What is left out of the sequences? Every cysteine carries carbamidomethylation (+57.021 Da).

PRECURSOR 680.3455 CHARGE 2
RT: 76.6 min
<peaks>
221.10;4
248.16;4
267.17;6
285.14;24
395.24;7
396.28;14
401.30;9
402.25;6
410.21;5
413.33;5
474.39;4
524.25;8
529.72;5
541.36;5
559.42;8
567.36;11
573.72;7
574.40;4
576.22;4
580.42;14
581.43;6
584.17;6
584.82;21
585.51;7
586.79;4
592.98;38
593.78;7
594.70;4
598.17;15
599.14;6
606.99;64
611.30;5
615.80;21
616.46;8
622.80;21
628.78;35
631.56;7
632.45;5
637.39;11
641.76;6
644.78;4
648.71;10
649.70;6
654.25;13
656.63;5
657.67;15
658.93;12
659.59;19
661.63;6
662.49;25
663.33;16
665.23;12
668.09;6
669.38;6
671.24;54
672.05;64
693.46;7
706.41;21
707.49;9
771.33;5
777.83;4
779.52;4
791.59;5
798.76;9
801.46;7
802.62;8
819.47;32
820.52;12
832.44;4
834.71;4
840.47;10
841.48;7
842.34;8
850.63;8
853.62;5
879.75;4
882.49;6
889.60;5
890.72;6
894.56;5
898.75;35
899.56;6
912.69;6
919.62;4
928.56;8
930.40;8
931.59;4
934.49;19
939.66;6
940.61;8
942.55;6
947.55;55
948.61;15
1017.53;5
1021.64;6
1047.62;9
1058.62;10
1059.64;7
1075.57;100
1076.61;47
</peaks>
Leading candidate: [Delta:H(2)C(2)]-RGVGYFLQQHE (55%)
Observed mass: 1358.676 Da
Fragment annotation: {"267.17": "y2-H2O", "285.14": "y2", "395.24": "y3-H2O", "396.28": "b4", "401.30": "y6^2+ or b7-H2O^2+", "413.33": "y3", "524.25": "y4-NH3", "559.42": "b5", "580.42": "y10-H2O^2+", "606.99": "b10^2+", "654.25": "y5", "671.24": "precursor-H2O^2+", "706.41": "b6", "707.49": "b6 isotope", "819.47": "b7", "820.52": "b7 isotope", "930.40": "b8-NH3", "931.59": "b8-NH3 isotope", "947.55": "b8", "948.61": "b8 isotope", "1047.62": "a9", "1058.62": "b9-NH3", "1059.64": "b9-NH3 isotope", "1075.57": "b9", "1076.61": "b9 isotope"}

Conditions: The biological source of the sample is Staphylococcus aureus subsp. aureus str. Newman. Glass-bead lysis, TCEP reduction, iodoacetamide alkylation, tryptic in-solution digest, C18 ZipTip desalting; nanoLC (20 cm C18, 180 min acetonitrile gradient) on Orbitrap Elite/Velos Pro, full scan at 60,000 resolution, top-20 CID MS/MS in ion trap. Experimental condition: strain: Newman; material: cells; medium: chemically defined medium without methionine; treatment: methionine addition after methionine deprivation; dose: 10 mM methionine; time: 240 min after methionine addition; method: Orbitrap Elite, label-free. Digestion protease: trypsin. For these spectra the fragmentation method was CID. Low-resolution MS/MS; allow 0.5 m/z on fragment masses.